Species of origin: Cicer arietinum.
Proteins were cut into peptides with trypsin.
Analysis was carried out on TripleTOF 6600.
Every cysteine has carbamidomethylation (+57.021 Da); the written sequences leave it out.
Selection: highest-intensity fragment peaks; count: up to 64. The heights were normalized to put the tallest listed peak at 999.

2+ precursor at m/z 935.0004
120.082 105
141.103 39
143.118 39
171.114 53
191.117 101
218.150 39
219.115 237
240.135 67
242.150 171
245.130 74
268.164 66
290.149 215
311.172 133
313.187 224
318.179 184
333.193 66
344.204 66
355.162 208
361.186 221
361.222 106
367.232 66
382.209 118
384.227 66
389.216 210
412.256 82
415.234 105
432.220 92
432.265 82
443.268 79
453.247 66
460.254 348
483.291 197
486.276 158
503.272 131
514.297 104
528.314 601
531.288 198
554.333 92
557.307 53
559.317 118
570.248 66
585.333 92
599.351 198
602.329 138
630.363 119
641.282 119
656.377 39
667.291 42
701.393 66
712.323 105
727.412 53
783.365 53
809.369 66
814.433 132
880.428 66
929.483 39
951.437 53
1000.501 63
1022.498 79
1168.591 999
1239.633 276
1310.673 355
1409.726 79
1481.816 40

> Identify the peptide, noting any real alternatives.
FAVAAVAAPAADSGAAPAAAAK - 99%

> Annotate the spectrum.
120.082 [F immonium], 143.118 [int(AV-CO)], 171.114 [int(AV)], 191.117 [a2], 218.150 [y2], 219.115 [b2], 240.135 [int(AAP)], 242.150 [int(AVA)], 311.172 [int(AAPA)], 313.187 [int(AVAA)], 318.179 [b3], 355.162 [int(PAAD)], 361.222 [a4], 382.209 [int(PAAAA)], 389.216 [b4], 460.254 [b5], 528.314 [y6], 559.317 [b6], 599.351 [y7], 630.363 [b7], 701.393 [b8], 727.412 [y9], 814.433 [y10], 929.483 [y11], 1000.501 [y12], 1168.591 [y14], 1239.633 [y15], 1310.673 [y16], 1409.726 [y17]

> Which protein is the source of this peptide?
60S acidic ribosomal protein P0 (LOC101497146, A0A1S2XND4), residues 278 to 299.

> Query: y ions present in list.
y2, y6, y7, y9, y10, y11, y12, y14, y15, y16 and y17.

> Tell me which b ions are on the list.
b2, b3, b4, b5, b6, b7 and b8.